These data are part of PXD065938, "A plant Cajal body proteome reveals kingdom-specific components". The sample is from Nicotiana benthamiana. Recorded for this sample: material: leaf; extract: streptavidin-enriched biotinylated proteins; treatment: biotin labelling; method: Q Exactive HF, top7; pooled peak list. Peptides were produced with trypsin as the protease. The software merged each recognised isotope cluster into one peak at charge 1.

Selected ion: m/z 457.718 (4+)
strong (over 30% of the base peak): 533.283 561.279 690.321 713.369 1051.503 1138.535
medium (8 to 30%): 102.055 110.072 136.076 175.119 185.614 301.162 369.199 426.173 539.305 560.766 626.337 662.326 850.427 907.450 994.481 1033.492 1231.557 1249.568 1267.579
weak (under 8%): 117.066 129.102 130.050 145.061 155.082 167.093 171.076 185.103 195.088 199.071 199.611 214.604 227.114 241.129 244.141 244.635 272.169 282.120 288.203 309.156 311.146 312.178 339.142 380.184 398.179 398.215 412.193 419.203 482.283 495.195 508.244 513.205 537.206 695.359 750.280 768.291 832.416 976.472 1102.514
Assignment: QVMVWDHELEWAER, probability 0.60 / another sequence or form, probability 0.40
Measured neutral mass: 1826.843 Da
Annotation: 102.055 is imm(E) | 110.072 is imm(H) | 175.119 is y1 | 560.766 is b9-H2O++ | 561.279 is y4 | 690.321 is y5 | 1051.503 is y8-H2O | 1138.535 is b9 | 1249.568 is b10-H2O | 1267.579 is b10